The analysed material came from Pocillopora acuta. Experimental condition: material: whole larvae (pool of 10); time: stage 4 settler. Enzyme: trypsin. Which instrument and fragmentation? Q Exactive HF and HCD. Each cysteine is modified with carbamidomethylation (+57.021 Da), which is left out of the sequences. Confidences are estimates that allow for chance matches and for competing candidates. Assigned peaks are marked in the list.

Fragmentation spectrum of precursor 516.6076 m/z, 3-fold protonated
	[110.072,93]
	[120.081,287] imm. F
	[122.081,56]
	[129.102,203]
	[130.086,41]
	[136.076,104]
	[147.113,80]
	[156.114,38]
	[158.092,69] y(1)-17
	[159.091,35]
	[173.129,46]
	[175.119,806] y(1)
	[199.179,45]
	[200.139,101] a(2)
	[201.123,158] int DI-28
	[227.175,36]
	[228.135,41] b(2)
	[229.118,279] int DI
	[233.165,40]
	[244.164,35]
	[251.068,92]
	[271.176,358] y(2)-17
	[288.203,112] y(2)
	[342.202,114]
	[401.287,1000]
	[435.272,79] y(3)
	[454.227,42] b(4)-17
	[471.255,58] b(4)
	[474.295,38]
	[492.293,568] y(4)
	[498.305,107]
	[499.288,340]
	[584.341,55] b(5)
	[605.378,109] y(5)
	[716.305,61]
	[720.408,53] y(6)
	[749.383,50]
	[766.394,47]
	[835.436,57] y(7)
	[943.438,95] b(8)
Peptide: NLKDIEDDLGFLR [very high]
PTMs: none | Chemical formula: C68H110N18O23 | Theoretical neutral mass: 1546.7991 Da | Precursor mass error: +1.2 ppm | Explained intensity: 55% | Cleavages seen: 10 of 12 | Neutral mass: 1546.801 Da